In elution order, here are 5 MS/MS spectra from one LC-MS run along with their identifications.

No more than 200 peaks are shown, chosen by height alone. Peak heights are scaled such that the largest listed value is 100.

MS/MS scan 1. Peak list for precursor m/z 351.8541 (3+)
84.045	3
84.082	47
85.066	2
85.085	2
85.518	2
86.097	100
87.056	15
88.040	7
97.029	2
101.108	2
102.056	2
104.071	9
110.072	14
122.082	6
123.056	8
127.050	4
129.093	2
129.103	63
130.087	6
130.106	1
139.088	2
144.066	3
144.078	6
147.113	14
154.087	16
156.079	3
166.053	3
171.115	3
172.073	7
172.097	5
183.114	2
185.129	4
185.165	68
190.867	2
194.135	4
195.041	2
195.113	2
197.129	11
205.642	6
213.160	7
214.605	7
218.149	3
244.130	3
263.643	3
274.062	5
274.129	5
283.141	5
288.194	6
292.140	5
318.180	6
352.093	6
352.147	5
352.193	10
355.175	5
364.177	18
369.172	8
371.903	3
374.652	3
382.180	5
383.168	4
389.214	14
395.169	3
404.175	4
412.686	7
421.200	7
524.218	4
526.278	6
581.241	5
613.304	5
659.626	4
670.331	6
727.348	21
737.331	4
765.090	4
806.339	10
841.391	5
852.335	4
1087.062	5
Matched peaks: 147.113 = y1+ | 318.180 = y3+ | 389.214 = y4+ | 195.113 = y4++ | 526.278 = y5+ | 263.643 = y5++ | 613.304 = y6+ | 670.331 = y7+ | 727.348 = y8+ | 364.177 = y8++ | 841.391 = y9+ | 421.200 = y9++ | 213.160 = b2+ | 129.103 = y1-H2O+ | 130.087 = y1-NH3+ | 244.130 = y2-NH3+ | 355.175 = y8-H2O++ | 412.686 = y9-NH3++ | 185.165 = a2+ | 144.078 = int NG-CO | 172.073 = int NG | 84.082 = imm K-NH3 | 86.097 = imm L/I | 87.056 = imm N | 101.108 = imm K | 110.072 = imm H | 85.085 = imm K-NH3 isotope | 130.106 = y1-H2O+ isotope
Best hit: VINGGSHAGNK (confidence 99%)
Elemental formula: C43H72N16O15; Precursor mass error: +3.9 ppm; Matched intensity: 66%

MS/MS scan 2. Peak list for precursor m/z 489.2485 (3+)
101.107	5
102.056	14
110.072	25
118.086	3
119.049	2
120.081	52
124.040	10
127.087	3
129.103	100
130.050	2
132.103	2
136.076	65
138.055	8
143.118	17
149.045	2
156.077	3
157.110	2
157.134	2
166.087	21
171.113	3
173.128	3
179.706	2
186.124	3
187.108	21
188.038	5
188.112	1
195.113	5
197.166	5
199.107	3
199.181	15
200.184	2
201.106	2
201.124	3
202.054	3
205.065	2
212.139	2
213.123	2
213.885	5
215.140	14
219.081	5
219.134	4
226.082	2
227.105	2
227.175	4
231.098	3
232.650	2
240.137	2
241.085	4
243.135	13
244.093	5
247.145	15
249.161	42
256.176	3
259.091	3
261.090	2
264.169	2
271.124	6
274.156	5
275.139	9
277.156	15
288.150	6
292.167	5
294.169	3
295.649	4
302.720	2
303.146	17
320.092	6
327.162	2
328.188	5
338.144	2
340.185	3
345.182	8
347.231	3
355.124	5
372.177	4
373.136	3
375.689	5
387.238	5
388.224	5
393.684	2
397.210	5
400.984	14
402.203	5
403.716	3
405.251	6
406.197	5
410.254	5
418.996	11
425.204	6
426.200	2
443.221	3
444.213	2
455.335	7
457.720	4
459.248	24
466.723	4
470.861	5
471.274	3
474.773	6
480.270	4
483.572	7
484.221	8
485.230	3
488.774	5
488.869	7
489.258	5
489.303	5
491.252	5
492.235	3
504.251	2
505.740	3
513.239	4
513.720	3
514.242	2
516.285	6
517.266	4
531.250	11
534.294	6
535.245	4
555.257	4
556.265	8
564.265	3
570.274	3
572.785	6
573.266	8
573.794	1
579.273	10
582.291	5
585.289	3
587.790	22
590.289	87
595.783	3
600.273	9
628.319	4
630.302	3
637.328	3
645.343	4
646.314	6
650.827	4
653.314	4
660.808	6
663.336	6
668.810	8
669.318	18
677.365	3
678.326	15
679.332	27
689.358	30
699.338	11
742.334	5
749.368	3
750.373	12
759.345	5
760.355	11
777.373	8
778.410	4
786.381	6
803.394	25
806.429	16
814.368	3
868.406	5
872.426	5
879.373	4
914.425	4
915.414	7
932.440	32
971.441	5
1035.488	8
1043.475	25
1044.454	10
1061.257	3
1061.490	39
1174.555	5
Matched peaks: 166.087 = y1+ | 303.146 = y2+ | 459.248 = y3+ | 590.289 = y4+ | 295.649 = y4++ | 689.358 = y5+ | 345.182 = y5++ | 803.394 = y6+ | 402.203 = y6++ | 932.440 = y7+ | 466.723 = y7++ | 1061.490 = y8+ | 531.250 = y8++ | 1174.555 = y9+ | 587.790 = y9++ | 669.318 = y10++ | 292.167 = b2+ | 405.251 = b3+ | 534.294 = b4+ | 663.336 = b5+ | 777.373 = b6+ | 504.251 = b8++ | 582.291 = b9++ | 650.827 = b10++ | 573.266 = y4-NH3+ | 786.381 = y6-NH3+ | 393.684 = y6-NH3++ | 914.425 = y7-H2O+ | 915.414 = y7-NH3+ | 457.720 = y7-H2O++ | 1043.475 = y8-H2O+ | 1044.454 = y8-NH3+ | 579.273 = y9-NH3++ | 660.808 = y10-NH3++ | 274.156 = b2-H2O+ | 275.139 = b2-NH3+ | 387.238 = b3-H2O+ | 388.224 = b3-NH3+ | 516.285 = b4-H2O+ | 517.266 = b4-NH3+ | 646.314 = b5-NH3+ | 760.355 = b6-NH3+ | 101.107 = a1+ | 264.169 = a2+ | 483.572 = prec-NH3+++ | 215.140 = int LE-CO | 226.082 = int EN-H2O | 231.098 = int EE-CO | 241.085 = int EE-H2O | 243.135 = int LE | 244.093 = int EN | 249.161 = int YL-CO | 259.091 = int EE | 277.156 = int YL | 288.150 = int MR | 294.169 = int RH | 355.124 = int EEN-H2O | 372.177 = int LEE | 373.136 = int EEN | 406.197 = int YLE | 535.245 = int YLEE | 102.056 = imm E | 110.072 = imm H | 120.081 = imm F | 136.076 = imm Y
Best hit: KYLEENVMRHF (confidence 99%)
Elemental formula: C66H100N18O18S; Precursor mass error: +3.6 ppm; Matched intensity: 56%

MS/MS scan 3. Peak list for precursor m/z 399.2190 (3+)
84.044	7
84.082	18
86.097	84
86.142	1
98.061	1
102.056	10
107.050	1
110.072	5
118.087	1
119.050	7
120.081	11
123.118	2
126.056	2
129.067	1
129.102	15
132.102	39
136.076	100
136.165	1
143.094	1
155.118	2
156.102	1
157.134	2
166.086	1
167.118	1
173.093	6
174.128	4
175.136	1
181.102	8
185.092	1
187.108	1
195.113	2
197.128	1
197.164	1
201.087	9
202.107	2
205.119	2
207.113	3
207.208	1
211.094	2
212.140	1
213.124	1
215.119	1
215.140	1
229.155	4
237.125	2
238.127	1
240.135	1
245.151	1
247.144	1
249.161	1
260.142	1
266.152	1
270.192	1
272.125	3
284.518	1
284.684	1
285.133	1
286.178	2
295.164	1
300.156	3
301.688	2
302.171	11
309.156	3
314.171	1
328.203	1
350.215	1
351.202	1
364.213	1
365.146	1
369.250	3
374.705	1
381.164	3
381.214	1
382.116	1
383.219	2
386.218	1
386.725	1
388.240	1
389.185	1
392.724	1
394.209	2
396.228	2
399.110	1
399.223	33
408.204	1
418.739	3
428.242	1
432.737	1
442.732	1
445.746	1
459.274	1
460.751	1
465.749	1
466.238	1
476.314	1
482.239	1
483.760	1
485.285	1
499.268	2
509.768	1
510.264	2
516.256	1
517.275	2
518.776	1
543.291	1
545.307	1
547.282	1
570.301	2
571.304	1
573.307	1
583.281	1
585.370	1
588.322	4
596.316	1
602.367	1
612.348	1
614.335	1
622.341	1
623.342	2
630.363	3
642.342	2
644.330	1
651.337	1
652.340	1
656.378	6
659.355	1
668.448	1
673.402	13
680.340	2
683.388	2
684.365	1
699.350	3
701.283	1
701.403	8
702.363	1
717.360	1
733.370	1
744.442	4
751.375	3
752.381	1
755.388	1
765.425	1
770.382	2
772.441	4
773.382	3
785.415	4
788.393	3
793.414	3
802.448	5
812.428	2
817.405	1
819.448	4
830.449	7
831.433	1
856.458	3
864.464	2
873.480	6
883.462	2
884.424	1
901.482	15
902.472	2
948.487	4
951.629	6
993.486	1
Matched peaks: 132.102 = y1+ | 295.164 = y2+ | 260.142 = b2+ | 388.240 = b3+ | 517.275 = b4+ | 630.363 = b5+ | 701.403 = b6+ | 351.202 = b6++ | 830.449 = b7+ | 901.482 = b8+ | 499.268 = b4-H2O+ | 612.348 = b5-H2O+ | 683.388 = b6-H2O+ | 684.365 = b6-NH3+ | 812.428 = b7-H2O+ | 883.462 = b8-H2O+ | 442.732 = b8-NH3++ | 602.367 = a5+ | 673.402 = a6+ | 802.448 = a7+ | 873.480 = a8+ | 173.093 = int AE-CO | 201.087 = int AE | 272.125 = int AEA | 314.171 = int EIA | 389.185 = int MKE | 84.044 = imm E-H2O | 84.082 = imm K-NH3 | 86.097 = imm L/I | 102.056 = imm E | 136.076 = imm Y
Best hit: KMKEIAEAYL (confidence 99%)
Elemental formula: C54H90N12O16S; Precursor mass error: +2.8 ppm; Matched intensity: 55%

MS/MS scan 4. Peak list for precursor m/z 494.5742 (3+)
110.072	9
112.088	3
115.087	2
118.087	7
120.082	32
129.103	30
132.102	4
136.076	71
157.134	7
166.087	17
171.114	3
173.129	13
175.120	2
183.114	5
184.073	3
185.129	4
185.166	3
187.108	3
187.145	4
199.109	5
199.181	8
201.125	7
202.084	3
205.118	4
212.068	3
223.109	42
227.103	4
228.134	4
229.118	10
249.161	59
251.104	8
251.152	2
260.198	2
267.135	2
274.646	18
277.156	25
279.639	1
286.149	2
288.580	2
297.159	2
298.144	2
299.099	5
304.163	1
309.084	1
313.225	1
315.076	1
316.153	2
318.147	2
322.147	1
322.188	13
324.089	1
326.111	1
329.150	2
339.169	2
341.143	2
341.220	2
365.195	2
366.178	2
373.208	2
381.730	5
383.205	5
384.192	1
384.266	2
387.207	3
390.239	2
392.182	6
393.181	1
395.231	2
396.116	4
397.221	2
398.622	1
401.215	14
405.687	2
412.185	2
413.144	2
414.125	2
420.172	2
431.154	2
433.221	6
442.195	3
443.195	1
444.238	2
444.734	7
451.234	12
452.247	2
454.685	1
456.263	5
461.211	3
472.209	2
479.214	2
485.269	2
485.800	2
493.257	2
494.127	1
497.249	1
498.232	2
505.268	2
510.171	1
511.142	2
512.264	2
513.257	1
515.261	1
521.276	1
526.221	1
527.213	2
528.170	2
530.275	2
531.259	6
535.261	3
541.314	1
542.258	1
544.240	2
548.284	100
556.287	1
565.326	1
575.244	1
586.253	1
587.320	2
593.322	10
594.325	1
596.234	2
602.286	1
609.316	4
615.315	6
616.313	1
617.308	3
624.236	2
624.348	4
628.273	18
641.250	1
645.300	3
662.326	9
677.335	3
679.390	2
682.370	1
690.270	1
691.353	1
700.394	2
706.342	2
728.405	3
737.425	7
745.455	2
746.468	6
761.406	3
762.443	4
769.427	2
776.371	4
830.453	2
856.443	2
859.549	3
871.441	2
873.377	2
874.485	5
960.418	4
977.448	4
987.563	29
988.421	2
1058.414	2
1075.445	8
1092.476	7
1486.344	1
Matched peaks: 166.087 = y1+ | 322.188 = y2+ | 451.234 = y3+ | 548.284 = y4+ | 274.646 = y4++ | 662.326 = y5+ | 776.371 = y6+ | 977.448 = y8+ | 1092.476 = y9+ | 277.156 = b2+ | 390.239 = b3+ | 505.268 = b4+ | 706.342 = b6+ | 433.221 = y3-H2O+ | 530.275 = y4-H2O+ | 531.259 = y4-NH3+ | 645.300 = y5-NH3+ | 960.418 = y8-NH3+ | 1075.445 = y9-NH3+ | 249.161 = a2+ | 184.073 = int SN-H2O | 199.109 = int PE-CO | 201.125 = int ID-CO | 202.084 = int SN | 227.103 = int PE | 229.118 = int ID | 298.144 = int IDS-H2O | 316.153 = int IDS | 365.195 = int PER-H2O | 383.205 = int PER | 392.182 = int YID | 431.154 = int DSNN | 479.214 = int YIDS | 497.249 = int NPER | 112.088 = imm R-NH3 | 120.082 = imm F | 136.076 = imm Y
Best hit: IYIDSNNNPERF (confidence 99%)
Elemental formula: C65H96N18O22; Precursor mass error: +4.1 ppm; Matched intensity: 51%

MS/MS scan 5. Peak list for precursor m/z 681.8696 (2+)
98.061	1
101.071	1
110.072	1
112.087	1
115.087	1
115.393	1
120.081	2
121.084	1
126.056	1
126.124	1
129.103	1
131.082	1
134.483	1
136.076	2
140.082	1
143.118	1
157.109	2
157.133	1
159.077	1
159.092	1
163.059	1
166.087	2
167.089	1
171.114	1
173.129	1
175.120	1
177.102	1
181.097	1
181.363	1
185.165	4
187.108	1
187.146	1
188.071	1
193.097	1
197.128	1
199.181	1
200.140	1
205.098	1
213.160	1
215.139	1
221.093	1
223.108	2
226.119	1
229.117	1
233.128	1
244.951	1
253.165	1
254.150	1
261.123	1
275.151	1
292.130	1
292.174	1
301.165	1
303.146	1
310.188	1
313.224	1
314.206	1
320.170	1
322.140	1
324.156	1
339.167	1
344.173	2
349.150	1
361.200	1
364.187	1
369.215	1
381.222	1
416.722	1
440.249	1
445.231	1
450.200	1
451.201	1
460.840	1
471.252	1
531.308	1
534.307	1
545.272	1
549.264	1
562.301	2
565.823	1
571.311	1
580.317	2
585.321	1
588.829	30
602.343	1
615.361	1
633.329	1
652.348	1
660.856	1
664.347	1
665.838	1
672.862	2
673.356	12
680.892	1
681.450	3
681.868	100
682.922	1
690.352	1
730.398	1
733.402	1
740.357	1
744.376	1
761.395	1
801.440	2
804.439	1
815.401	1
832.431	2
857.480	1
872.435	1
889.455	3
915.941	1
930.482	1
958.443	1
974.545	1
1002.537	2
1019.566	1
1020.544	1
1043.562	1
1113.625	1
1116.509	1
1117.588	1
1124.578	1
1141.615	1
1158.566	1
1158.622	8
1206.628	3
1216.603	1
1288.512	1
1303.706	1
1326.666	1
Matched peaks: 205.098 = y1+ | 361.200 = y2+ | 531.308 = y4+ | 602.343 = y5+ | 730.398 = y7+ | 801.440 = y8+ | 930.482 = y9+ | 1043.562 = y10+ | 1206.628 = y11+ | 320.170 = b2+ | 562.301 = b4+ | 633.329 = b5+ | 690.352 = b6+ | 761.395 = b7+ | 832.431 = b8+ | 416.722 = b8++ | 889.455 = b9+ | 445.231 = b9++ | 1002.537 = b10+ | 1158.622 = b11+ | 344.173 = y2-NH3+ | 585.321 = y5-NH3+ | 303.146 = b2-NH3+ | 545.272 = b4-NH3+ | 744.376 = b7-NH3+ | 815.401 = b8-NH3+ | 872.435 = b9-NH3+ | 1141.615 = b11-NH3+ | 571.311 = b11-NH3++ | 292.174 = a2+ | 534.307 = a4+ | 733.402 = a7+ | 804.439 = a8+ | 974.545 = a10+ | 672.862 = prec-H2O++ | 673.356 = prec-NH3++ | 681.868 = prec++ | 143.118 = int GL-CO | 171.114 = int GL | 112.087 = imm R-NH3 | 136.076 = imm Y | 159.092 = imm W
Best hit: RYLEAGAAGLRW (confidence 99%)
Elemental formula: C62H95N19O16; Precursor mass error: +3.1 ppm; Matched intensity: 67%

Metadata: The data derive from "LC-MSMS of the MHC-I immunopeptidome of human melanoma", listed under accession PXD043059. Source species: Homo sapiens. Experimental condition: extract: MHC class I immunoprecipitated peptides. Peptides analyzed as is, no protease digest. The instrument was orbitrap.